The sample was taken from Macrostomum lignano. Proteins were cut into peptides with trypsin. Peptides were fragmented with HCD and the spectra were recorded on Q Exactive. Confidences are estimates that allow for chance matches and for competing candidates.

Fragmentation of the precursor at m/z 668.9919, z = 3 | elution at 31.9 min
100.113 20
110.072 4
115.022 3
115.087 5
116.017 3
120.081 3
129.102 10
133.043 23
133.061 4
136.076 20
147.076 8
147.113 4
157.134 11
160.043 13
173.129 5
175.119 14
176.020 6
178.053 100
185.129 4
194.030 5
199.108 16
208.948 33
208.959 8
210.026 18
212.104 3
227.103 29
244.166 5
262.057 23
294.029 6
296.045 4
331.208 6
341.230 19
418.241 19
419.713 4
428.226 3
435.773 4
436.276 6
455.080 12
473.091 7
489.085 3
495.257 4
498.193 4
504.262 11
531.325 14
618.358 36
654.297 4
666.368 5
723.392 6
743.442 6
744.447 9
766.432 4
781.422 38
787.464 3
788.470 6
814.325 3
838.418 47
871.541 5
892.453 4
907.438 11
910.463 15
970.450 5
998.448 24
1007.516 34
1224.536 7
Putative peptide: AIRPNGGGDC(cam)PEYSLSGVR
Assignment confidence: 99%
Not ruled out: none in contention
Monoisotopic mass: 2003.9483 Da; Error: +2.8 ppm; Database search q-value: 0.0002; Precursor neutral mass: 2003.954 Da; Residues the ladder does not order: A1-I2, P4-G7, G17-V18
Marked peaks: 175.119: y1 +R; 331.208: y3 +GV; 418.241: y4 +S; 531.325: y5 +L; 618.358: y6 +S; 781.422: y7 +Y; 910.463: y8 +E; 1007.516: y9 +P; 504.262: y9++; 185.129: b2 +AI; 341.230: b3 +R; 666.368: b7; 723.392: b8 +G; 838.418: b9 +D; 419.713: b9++; 998.448: b10 +C(cam); 1224.536: b12 +PE; 892.453: y8-H2O; 495.257: y9-H2O++; 157.134: a2; 970.450: a10; 199.108: internal PE-CO; 212.104: internal PN; 227.103: internal PE; 498.193: internal PNGGGD; 133.043: C(cam) immonium; 136.076: Y immonium